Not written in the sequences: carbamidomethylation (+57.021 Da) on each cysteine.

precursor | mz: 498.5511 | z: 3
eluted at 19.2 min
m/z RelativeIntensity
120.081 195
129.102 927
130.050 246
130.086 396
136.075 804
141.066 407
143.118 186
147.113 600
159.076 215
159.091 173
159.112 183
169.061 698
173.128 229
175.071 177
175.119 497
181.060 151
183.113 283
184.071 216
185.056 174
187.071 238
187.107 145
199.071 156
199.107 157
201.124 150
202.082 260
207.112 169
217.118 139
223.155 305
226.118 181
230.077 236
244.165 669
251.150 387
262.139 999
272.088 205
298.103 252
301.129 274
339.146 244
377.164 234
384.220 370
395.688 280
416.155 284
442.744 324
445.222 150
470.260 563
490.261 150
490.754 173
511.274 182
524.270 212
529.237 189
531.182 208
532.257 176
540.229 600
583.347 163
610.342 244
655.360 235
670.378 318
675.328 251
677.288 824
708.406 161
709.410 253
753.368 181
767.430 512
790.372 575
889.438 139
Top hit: EGEDSSVIHYDDK - firm
Molecular formula: C62H92N16O27
Calculated monoisotopic mass: 1492.6318 Da
Share of listed intensity explained: 45%
Bonds covered: 9 of 12
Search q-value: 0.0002
Protein: Chromodomain-helicase-DNA-binding protein 4 (CHD4, Q14839)
Taxon: Homo sapiens
Stretches of unproven order: E1-G2, E3-D4
Marked peaks: 262.139 y2; 129.102 y1-H2O; 677.288 y5; 136.075 immonium Y; 169.061 b2-H2O; 147.113 y1; 540.229 y4; 790.372 y6; 130.086 y1-NH3; 416.155 internal HYD; 395.688 y6²⁺; 298.103 b3-H2O; 339.146 y5²⁺; 187.071 b2; 377.164 y3; 159.076 a2; 531.182 internal HYDD; 529.237 internal IHYD; 532.257 y9²⁺; 445.222 y7²⁺; 889.438 y7

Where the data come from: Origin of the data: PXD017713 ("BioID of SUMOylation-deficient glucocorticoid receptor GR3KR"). The sample derives from Homo sapiens. Conditions of this sample: strain: Flp-In 293 T-REx; material: cells; genotype: BirA*-GR3KR SUMOylation-deficient glucocorticoid receptor (K277,293,703R), tetracycline-inducible; treatment: dexamethasone; time: 6 h; extract: Strep-Tactin biotin pull-down. Peptides were produced with trypsin as the protease. Setup: LTQ Orbitrap Elite, HCD.